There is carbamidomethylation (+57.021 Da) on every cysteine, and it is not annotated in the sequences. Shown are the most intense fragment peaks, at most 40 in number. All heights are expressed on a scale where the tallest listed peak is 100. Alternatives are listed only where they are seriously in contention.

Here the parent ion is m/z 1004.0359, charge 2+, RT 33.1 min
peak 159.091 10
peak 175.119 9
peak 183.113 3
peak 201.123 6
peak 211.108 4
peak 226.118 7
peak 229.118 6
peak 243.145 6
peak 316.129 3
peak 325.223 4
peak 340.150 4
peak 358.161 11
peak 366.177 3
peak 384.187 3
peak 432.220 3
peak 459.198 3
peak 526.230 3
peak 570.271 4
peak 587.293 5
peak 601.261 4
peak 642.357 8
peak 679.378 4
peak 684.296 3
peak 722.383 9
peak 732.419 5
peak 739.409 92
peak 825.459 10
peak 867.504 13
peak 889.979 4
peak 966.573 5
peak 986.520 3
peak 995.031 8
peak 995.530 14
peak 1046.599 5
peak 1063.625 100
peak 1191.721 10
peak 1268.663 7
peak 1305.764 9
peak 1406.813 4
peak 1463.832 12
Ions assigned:
m/z 175.119: y_1 +R
m/z 432.220: y_3 +QE
m/z 642.357: y_5 +PL
m/z 739.409: y_6 +P
m/z 867.504: y_7 +K
m/z 966.573: y_8 +V
m/z 1063.625: y_9 +P
m/z 1191.721: y_10 +K
m/z 1305.764: y_11 +N
m/z 1406.813: y_12 +T
m/z 1463.832: y_13 +G
m/z 732.419: y_13(2+)
m/z 825.459: y_14(2+) +W
m/z 889.979: y_15(2+) +E
m/z 229.118: b_2 +EV
m/z 358.161: b_3 +E
m/z 601.261: b_5 +WG
m/z 1268.663: b_11
m/z 722.383: y_6-17
m/z 1046.599: y_9-17
m/z 211.108: b_2-18
m/z 340.150: b_3-18
m/z 526.230: b_4-18
m/z 684.296: b_6-18
m/z 201.123: a_2
m/z 995.031: precursor-18(2+)
m/z 995.530: precursor-17(2+)
m/z 243.145: int(NK)
m/z 316.129: int(EW)
m/z 325.223: int(KPV)
m/z 459.198: int(WGTN)
m/z 159.091: imm. W
Top candidate: EVEWGTNKPVKPPLQER, probability 99%
Elemental formula: C90H143N25O27 | Calculated mass: 2006.0585 Da | Matched intensity: 92% | Residues whose order the peaks leave open: E1-V2, P13-L14, Q15-E16

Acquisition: Sample from Ovis aries. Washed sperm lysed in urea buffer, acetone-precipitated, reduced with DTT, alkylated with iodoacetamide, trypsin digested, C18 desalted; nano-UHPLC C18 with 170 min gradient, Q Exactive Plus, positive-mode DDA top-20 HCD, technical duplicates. Experimental condition: strain: hair sheep. The proteins were cleaved with trypsin. Instrument | Q Exactive Plus.